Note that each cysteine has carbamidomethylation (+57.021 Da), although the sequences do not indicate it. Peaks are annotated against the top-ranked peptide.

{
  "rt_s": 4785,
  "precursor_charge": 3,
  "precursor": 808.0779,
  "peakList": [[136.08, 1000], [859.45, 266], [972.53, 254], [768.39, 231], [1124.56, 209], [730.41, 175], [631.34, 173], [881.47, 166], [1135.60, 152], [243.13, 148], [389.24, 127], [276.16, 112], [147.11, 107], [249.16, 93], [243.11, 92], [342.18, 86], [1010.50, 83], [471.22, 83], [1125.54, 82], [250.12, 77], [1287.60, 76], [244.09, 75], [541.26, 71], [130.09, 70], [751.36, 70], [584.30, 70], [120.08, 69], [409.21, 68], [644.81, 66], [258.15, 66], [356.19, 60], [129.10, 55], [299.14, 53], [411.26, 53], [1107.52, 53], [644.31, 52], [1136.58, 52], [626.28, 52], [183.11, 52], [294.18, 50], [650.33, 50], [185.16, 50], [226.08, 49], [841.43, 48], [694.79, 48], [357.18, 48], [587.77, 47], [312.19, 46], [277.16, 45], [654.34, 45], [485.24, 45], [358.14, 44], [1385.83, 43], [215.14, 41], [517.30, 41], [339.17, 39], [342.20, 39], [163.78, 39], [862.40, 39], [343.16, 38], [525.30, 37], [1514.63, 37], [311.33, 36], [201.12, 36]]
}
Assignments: 147.11 y1 | 276.16 y2 | 389.24 y3 | 517.30 y4 | 631.34 y5 | 730.41 y6 | 859.45 y7 | 972.53 y8 | 1135.60 y9 | 312.19 b3 | 411.26 b4 | 525.30 b5 | 654.34 b6 | 768.39 b7 | 881.47 b8 | 1124.56 b10 | 129.10 y1-H2O | 130.09 y1-NH3 | 258.15 y2-H2O | 841.43 y7-H2O | 294.18 b3-H2O | 751.36 b7-NH3 | 183.11 int. TV-H2O | 201.12 int. TV | 215.14 int. LE-CO | 226.08 int. NE-H2O | 243.11 int. NQ | 243.13 int. LE | 244.09 int. NE | 249.16 int. YL-CO | 277.16 int. YL | 339.17 int. ENL-H2O | 342.18 int. VNQ | 342.20 int. LEV | 343.16 int. VNE | 356.19 int. NQL | 357.18 int. ENL | 358.14 int. NEN | 471.22 int. NENL | 485.24 int. NQLE | 541.26 int. PTVNE | 136.08 immonium Y
Candidate peptides:
1. IPTVNENLENYYLEVNQLEK (prob. 0.99)
Molecular formula: C108H168N26O37; Calculated monoisotopic mass: 2421.2064 Da; Error: +2.3 ppm; Matched intensity: 79%; Bond coverage: 16 of 19; Organism: Homo sapiens

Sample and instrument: Species sampled: Homo sapiens. Recorded for this sample: clinical group: histologically normal; time: adult; material: prostate; extract: basic reversed-phase peptide fractionation; method: basic reversed-phase fractionation, LTQ Orbitrap Elite; fraction: 11. The spectra were recorded with HCD fragmentation.